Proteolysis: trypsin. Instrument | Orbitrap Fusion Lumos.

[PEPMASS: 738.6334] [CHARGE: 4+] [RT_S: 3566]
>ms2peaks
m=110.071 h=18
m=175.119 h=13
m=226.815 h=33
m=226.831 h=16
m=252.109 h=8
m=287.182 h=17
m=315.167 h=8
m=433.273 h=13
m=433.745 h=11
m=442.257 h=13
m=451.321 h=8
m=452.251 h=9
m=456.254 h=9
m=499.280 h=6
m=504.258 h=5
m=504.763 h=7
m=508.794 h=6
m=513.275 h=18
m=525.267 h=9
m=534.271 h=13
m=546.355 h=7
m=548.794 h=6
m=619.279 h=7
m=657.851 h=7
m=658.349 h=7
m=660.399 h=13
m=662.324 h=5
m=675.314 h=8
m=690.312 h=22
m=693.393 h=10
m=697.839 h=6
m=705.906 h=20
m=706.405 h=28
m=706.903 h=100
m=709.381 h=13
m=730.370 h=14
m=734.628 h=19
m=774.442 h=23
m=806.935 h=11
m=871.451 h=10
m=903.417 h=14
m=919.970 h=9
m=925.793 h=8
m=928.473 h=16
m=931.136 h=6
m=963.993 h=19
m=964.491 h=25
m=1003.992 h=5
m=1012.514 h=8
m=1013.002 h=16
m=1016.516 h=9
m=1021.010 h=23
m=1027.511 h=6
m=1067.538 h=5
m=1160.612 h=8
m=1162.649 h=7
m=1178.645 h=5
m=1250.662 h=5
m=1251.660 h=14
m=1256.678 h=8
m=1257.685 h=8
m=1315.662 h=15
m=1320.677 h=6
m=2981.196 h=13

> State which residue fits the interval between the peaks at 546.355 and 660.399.
The two peaks differ by 114.044; this matches asparagine (N), residue mass 114.043.

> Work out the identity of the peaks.
110.071	imm(H)
175.119	y1
433.273	b1
456.254	b5²⁺
504.763	b6-NH3²⁺
513.275	b6²⁺
546.355	b2
548.794	b7²⁺
657.851	y11²⁺
658.349	y11²⁺ M+1
660.399	b3
774.442	b4
806.935	y14²⁺
871.451	y15²⁺
928.473	y16²⁺
963.993	y17²⁺
964.491	y17²⁺ M+1
1021.010	y18²⁺
1160.612	y10-NH3

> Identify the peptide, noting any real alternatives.
  [+304.2071]-QINNHNANEAINHGFALVTEERR	0.99

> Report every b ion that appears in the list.
b1, b2, b3, b4, b5, b6 and b7.